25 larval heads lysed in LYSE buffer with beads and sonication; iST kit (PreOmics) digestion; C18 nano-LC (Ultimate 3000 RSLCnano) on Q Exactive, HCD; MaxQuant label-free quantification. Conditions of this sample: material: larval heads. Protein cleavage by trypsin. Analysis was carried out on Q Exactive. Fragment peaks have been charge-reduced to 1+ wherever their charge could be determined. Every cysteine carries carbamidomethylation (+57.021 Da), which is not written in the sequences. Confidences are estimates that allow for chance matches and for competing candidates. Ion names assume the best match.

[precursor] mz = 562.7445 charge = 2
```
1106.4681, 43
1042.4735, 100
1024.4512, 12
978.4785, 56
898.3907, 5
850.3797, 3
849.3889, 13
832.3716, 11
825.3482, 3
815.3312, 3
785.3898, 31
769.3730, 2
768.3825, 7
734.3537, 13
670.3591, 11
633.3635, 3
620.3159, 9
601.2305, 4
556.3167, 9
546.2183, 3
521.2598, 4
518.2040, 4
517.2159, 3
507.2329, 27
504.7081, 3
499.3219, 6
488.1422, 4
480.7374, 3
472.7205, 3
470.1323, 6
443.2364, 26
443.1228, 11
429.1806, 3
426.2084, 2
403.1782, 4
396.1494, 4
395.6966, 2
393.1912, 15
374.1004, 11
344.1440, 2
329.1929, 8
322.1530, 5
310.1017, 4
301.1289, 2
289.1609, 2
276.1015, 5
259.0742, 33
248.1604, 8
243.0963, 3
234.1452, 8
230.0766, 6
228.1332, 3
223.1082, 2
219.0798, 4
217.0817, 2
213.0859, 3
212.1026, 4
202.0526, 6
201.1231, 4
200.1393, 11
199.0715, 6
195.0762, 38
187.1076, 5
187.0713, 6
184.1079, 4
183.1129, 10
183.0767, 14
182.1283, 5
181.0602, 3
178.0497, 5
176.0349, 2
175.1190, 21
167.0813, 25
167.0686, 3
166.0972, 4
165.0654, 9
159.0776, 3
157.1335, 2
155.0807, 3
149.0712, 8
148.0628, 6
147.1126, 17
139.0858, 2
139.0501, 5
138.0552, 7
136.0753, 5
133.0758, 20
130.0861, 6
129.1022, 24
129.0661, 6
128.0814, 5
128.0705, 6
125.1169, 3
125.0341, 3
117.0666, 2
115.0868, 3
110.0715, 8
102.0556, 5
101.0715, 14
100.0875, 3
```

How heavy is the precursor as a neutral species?
1123.474 Da. Working: subtract the proton mass 1.00728 from the m/z, then multiply by 2.

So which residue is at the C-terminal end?
R = arginine.

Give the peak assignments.
175.1190 y1+ +R | 322.1530 y2+ +M(ox) | 393.1912 y3+ +A | 507.2329 y4+ +N | 620.3159 y5+ +L | 734.3537 y6+ +N | 849.3889 y7+ +D | 276.1015 b2+ +QM(ox) | 329.1929 y3-CH4SO+ | 443.2364 y4-CH4SO+ | 556.3167 y5-CH4SO+ | 670.3591 y6-CH4SO+ | 785.3898 y7-CH4SO+ | 832.3716 y7-NH3+ | 212.1026 b2-CH4SO+ | 259.0742 b2-NH3+ | 374.1004 b3-NH3+ | 488.1422 b4-NH3+ | 601.2305 b5-NH3+ | 101.0715 a1+

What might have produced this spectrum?
QM(ox)DNLNAM(ox)R
Estimated confidence: very strong
Could also be: none